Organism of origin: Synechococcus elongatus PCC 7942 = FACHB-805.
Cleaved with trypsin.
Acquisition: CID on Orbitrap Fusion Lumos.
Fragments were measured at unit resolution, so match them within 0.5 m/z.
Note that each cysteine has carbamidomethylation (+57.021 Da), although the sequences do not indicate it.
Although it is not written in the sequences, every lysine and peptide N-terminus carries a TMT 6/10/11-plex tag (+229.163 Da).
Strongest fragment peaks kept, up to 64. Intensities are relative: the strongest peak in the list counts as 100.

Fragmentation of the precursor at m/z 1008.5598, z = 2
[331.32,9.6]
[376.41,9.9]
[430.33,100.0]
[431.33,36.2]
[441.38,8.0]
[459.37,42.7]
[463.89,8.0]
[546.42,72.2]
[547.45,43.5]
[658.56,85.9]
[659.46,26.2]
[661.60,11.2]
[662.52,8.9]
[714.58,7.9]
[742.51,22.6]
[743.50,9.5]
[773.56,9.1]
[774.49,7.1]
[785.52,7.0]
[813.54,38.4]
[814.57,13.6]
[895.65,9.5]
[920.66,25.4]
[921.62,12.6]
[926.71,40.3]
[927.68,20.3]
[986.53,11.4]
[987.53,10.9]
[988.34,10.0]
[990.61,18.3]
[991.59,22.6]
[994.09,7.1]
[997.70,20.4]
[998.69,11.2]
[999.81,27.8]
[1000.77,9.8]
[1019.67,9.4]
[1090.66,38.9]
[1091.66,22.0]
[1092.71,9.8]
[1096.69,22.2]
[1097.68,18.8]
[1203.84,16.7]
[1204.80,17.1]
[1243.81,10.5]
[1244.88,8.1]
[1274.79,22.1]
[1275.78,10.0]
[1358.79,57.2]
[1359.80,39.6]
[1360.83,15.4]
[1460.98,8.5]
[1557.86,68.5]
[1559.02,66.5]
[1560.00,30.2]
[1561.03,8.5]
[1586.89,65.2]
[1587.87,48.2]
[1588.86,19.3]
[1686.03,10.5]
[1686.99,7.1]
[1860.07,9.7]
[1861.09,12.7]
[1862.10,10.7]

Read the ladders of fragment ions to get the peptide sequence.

The precursor is at m/z 1008.5598, its charge is 2+, and its neutral mass is 2015.105 Da.

Reading the y ions from the C-terminus, with water plus a proton (19.018) as the start:
y 430.33: +411.31 = a gap, left open
y 658.56: +228.23 = a gap that could be D + L/I, or E + V, or M + P, or N + N
y 773.56: +115.00 = D
y 920.66: +147.10 = F
y 1019.67: +99.01 = V
y 1090.66: +70.99 = A
y 1203.84: +113.18 = L/I
y 1274.79: +70.95 = A
y 1460.98: +186.19 = W
y 1557.86: +96.88 = P
y 1686.03: +128.17 = Q
Delta mass, final y ion to intact peptide (MH+): 330.08 = T with the terminal +229.16

Stepping through the b ions from the N-terminus, beginning from a proton (1.007):
b1 331.32: +330.31 = T with the terminal +229.16
b2 459.37: +128.05 = Q
b4 742.51: +283.14 = a gap that could be P + W
b5 813.54: +71.03 = A
b6 926.71: +113.17 = L/I
b7 997.70: +70.99 = A
b8 1096.69: +98.99 = V
b9 1243.81: +147.12 = F
b10 1358.79: +114.98 = D
b12 1586.89: +228.10 = a gap that could be D + L/I, or E + V, or M + P, or N + N
From the last b ion up to MH+ less water: 411.21 = a gap, left open

Result: TQPWALAVFD<gap 228.10><gap 411.31>, incomplete where a mass is shown. Leu and Ile weigh the same, so both are written L.

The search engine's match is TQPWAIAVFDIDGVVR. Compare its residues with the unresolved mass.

ID weighs 228.111, for the gap of 228.10.
GVVR weighs 411.259, for the gap of 411.31.
Total: 2015.104 Da calculated, 2015.105 Da from the precursor.

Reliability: very strong
Fragment annotation: 331.32 = b1, 430.33 = y4, 441.38 = b2-H2O, 459.37 = b2, 658.56 = y6, 659.46 = y6 M+1, 714.58 = a4, 742.51 = b4, 743.50 = b4 M+1, 773.56 = y7, 785.52 = a5, 813.54 = b5, 814.57 = b5 M+1, 920.66 = y8, 921.62 = y8 M+1, 926.71 = b6, 927.68 = b6 M+1, 997.70 = b7, 998.69 = b7 M+1, 999.81 = parent-H2O++, 1019.67 = y9, 1090.66 = y10, 1091.66 = y10 M+1, 1096.69 = b8, 1097.68 = b8 M+1, 1203.84 = y11, 1243.81 = b9, 1244.88 = b9 M+1, 1274.79 = y12, 1275.78 = y12 M+1, 1358.79 = b10, 1359.80 = b10 M+1, 1460.98 = y13, 1557.86 = y14, 1559.02 = y14 M+1, 1586.89 = b12, 1587.87 = b12 M+1, 1686.03 = y15, 1686.99 = y15 M+1